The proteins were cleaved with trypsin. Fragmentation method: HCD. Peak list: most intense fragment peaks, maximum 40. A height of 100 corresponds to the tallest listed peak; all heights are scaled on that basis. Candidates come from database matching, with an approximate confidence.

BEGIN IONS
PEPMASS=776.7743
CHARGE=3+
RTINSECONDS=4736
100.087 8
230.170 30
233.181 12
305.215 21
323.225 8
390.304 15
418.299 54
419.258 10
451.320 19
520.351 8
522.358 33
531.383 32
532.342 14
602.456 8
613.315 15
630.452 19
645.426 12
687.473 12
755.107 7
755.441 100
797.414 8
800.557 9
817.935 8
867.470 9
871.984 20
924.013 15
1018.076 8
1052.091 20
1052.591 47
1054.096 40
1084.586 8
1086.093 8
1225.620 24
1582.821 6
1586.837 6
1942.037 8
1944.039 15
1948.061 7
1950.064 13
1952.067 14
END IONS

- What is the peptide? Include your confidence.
  (+304.21)-LIVGLM(+15.99)RPPAYC(+57.02)DAK(+304.21) 0.99

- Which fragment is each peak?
  305.215 -> tag ion | 390.304 -> a1 | 418.299 -> b1 | 451.320 -> y1 | 522.358 -> y2 | 531.383 -> b2 | 602.456 -> a3 | 613.315 -> y8^2+ | 630.452 -> b3 | 687.473 -> b4 | 755.441 -> p-CH4SO^3+ | 797.414 -> y4 | 800.557 -> b5 | 1225.620 -> y8

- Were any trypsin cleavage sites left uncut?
  None were missed.

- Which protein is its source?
  Annexin A6 (ANXA6, P08133, Homo sapiens), residues 85 to 99.

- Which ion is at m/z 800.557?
  m/z 800.557 represents b5, namely the first 5 residues (LIVGL), charge 1+.

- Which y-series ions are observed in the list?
  y1, y2, y4 and y8.